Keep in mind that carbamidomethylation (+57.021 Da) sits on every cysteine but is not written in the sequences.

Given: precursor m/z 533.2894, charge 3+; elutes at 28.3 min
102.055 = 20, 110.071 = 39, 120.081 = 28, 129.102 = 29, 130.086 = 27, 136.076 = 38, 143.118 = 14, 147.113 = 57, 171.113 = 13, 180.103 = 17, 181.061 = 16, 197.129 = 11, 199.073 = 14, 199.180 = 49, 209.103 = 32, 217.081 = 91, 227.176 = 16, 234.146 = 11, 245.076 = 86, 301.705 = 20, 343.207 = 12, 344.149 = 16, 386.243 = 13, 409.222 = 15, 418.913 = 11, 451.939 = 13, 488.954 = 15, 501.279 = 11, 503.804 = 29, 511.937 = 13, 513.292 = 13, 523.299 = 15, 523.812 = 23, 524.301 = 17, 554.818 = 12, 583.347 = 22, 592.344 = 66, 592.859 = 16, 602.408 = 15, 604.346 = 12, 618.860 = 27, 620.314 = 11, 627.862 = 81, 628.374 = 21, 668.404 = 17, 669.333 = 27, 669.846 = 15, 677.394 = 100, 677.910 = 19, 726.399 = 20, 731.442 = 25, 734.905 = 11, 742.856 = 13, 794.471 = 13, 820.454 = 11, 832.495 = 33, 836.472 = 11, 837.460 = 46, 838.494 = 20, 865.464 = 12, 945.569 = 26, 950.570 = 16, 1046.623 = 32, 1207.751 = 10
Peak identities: [(147.113, "y(1)"), (602.408, "y(5)"), (301.705, "y(5)++"), (731.442, "y(6)"), (832.495, "y(7)"), (945.569, "y(8)"), (1046.623, "y(9)"), (523.812, "y(9)++"), (592.344, "y(10)++"), (627.862, "y(11)++"), (418.913, "y(11)+++"), (677.394, "y(12)++"), (245.076, "b(2)"), (344.149, "b(3)"), (620.314, "b(11)++"), (669.846, "b(12)++"), (129.102, "y(1)-H2O"), (130.086, "y(1)-NH3"), (583.347, "y(10)-H2O++"), (618.860, "y(11)-H2O++"), (668.404, "y(12)-H2O++"), (217.081, "a(2)"), (143.118, "internal VA-CO"), (171.113, "internal VA"), (209.103, "internal AH"), (343.207, "internal SRV"), (409.222, "internal VAHT"), (102.055, "immonium E"), (110.071, "immonium H")]
Assignment: DEVAHTLTESRVLK 99%
Mods: none
Chemical formula: C68H116N20O24
Calculated monoisotopic mass: 1596.8471 Da
Precursor mass error: -0.5 ppm
Protein match: RAC-gamma serine/threonine-protein kinase (AKT3, Q9Y243)
Residues: 188-201
Precursor neutral mass: 1596.846 Da

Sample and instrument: Species of origin: Homo sapiens. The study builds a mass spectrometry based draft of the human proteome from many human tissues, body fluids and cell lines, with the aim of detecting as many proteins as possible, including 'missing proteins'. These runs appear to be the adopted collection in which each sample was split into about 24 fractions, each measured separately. Proteolysis was carried out with trypsin. For these spectra the fragmentation method was HCD.